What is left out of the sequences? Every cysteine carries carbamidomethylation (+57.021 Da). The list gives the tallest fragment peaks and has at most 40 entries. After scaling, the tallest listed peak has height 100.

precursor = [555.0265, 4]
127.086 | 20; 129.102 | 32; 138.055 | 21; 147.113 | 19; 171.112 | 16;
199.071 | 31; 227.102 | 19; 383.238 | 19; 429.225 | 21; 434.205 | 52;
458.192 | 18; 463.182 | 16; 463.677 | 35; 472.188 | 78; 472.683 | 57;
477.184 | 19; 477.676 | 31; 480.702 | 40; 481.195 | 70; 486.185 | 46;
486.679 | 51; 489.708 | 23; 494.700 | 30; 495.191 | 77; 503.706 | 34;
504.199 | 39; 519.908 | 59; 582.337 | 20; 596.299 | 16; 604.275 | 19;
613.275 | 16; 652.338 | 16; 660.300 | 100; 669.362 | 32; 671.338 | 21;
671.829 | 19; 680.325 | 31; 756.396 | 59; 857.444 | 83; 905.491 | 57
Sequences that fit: {"KSM[+15.9949]APEPTQSSTVTSSAQHVK": "90%"}
Theoretical neutral mass: 2216.0743 Da
Explained intensity: 35%
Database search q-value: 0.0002
Protein match: Bridge-like lipid transfer protein family member 3B (Bltp3b, A2RSJ4)
Protein positions: 272-292
Species: Mus musculus
Neutral mass: 2216.077 Da
Identified fragments: y1 147.113; y3 383.238; y5 582.337; y6 669.362; y7 756.396; y8 857.444; y8++ 429.225; b4 434.205; b6 660.300; y1-H2O 129.102; y6-NH3 652.338; y13-H2O++ 671.338; b6-CH4SO 596.299; y13-H2O++ isotope 671.829

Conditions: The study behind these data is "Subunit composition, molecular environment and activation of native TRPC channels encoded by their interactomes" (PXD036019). The study covers Mus musculus and Rattus norvegicus. Recorded for this sample: material: brain plasma membrane-enriched fraction; genotype: TRPC1 knockout; treatment: affinity purification with anti-TRPC1 antibodies (1A+1B); extract: solubilised in ComplexioLyte CL-91. The digesting enzyme was trypsin.